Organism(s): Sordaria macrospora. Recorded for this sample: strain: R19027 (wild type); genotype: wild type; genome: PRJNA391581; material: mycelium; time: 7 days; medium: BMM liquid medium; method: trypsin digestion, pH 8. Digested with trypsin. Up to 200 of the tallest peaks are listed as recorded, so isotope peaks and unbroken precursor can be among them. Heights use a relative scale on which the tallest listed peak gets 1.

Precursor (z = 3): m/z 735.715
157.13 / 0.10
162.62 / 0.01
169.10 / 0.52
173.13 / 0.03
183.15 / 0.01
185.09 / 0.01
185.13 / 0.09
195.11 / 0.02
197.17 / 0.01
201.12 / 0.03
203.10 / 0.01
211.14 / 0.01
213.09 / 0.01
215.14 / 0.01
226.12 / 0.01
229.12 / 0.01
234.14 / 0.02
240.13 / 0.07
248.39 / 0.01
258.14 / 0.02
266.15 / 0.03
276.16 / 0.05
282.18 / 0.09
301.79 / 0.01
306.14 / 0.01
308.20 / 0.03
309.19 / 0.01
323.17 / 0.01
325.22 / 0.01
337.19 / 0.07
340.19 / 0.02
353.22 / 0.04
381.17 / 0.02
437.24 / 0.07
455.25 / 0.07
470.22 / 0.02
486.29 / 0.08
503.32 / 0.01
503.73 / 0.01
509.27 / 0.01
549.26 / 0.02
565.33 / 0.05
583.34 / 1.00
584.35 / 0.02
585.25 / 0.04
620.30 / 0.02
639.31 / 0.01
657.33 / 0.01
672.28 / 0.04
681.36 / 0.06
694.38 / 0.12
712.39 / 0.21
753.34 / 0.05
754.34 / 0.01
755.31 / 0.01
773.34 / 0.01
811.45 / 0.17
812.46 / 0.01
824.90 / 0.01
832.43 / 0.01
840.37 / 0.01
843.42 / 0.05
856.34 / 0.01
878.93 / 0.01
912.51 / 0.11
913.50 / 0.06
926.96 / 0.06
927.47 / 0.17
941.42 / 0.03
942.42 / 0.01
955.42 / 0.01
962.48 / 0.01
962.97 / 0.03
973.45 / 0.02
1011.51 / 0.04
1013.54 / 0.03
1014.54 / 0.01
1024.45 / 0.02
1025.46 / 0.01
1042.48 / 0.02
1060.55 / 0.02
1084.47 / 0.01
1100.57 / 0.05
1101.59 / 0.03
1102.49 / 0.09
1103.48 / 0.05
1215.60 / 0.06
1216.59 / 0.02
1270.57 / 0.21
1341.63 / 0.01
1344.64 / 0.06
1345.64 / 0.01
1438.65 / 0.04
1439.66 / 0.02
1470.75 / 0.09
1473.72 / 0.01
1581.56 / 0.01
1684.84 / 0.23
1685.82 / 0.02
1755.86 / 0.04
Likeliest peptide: IAPAPAPDKEDSTTVEPPLEK
ID confidence: 0.99
Formula: C97H157N23O35; Explained intensity: 71%; Protein match: RNA polymerase II subunit A C-terminal domain phosphatase (SMACR_08633, A0A8S8ZGJ3); Protein positions: 351-371; Order not fixed by the main ion series: I1-A2, P7-K9, P18-L19, E20-K21
Fragment ions: y_2 +EK = 276.16, y_4 +PL = 486.29, y_5 +P = 583.34, y_6 +E = 712.39, y_7 +V = 811.45, y_8 +T = 912.51, y_9 +T = 1013.54, y_10 +S = 1100.57, y_11 +D = 1215.60, y_12 +E = 1344.64, y_15 +PDK = 1684.84, y_16 +A = 1755.86, y_17 2+ +P = 926.96, y_18 2+ +A = 962.48, b_2 +IA = 185.13, b_3 +P = 282.18, b_4 +A = 353.22, y_2-H2O = 258.14, y_5-H2O = 565.33, y_6-H2O = 694.38, a_2 = 157.13, a_4 = 325.22, int(AP) = 169.10, int(TV-CO) = 173.13, int(PL-CO) = 183.15, int(PD-CO) = 185.09, int(PP) = 195.11, int(TV) = 201.12, int(TT) = 203.10, int(PL) = 211.14, int(PD) = 213.09, int(VE) = 229.12, int(APA) = 240.13, int(PAP) = 266.15, int(PPL) = 308.20, int(APAP) = 337.19, int(PLE) = 340.19, int(PAPD) = 381.17, int(EPPL) = 437.24, int(PAPDK) = 509.27, int(PAPAPD) = 549.26, int(PDKED) = 585.25, int(PDKEDS) = 672.28, y_5 isotope = 584.35, y_7 isotope = 812.46, y_9 isotope = 1014.54, y_12 isotope = 1345.64